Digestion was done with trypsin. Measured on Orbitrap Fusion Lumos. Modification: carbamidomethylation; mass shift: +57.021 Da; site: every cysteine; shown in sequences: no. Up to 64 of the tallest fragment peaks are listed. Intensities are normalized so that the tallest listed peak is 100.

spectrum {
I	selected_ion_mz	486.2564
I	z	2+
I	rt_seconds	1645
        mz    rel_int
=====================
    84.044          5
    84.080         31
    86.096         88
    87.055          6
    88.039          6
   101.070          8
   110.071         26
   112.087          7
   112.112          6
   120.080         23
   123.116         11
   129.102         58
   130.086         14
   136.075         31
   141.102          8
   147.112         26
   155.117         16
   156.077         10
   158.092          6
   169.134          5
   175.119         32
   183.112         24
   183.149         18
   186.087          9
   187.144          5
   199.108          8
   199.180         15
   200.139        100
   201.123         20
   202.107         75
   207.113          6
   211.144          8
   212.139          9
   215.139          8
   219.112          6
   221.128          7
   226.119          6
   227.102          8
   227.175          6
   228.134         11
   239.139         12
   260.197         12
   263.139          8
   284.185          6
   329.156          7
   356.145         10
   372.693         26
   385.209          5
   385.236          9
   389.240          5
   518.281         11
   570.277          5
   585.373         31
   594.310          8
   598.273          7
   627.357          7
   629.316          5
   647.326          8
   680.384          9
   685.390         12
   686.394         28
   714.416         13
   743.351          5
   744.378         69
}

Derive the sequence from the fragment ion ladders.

The uncharged mass of the precursor at m/z 486.2564 (2+) is 970.498 Da.

The y series is read from the C-terminus and starts from water plus a proton (19.018):
y1 147.112: +128.094 = K
y2 260.197: +113.085 = L/I
y3 389.240: +129.043 = E
y4 518.281: +129.041 = E
y5 647.326: +129.045 = E
y6 744.378: +97.052 = P
MH+ exceeds the last y ion by 227.13, corresponding to a gap that could be A + R, or L/I + N, or Q + V

Reading, N- to C-terminus: [227.13 Da]PEEELK (unresolved stretches are given as masses). L is written for L/I.

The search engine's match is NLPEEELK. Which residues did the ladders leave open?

227.13: NL, 227.127 by calculation
Its calculated mass is 970.497 Da, and the precursor gives 970.498.

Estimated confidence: confident, 99%
Interpreted peaks:
mz,ion
147.112,y1
260.197,y2
389.240,y3
518.281,y4
647.326,y5
744.378,y6
372.693,y6(2+)
228.134,b2
129.102,y1-H2O
130.086,y1-NH3
629.316,y5-H2O
87.055,a1
200.139,a2
356.145,PEE internal
598.273,PEEEL internal
84.044,immonium E-H2O
84.080,immonium K-NH3
86.096,immonium L/I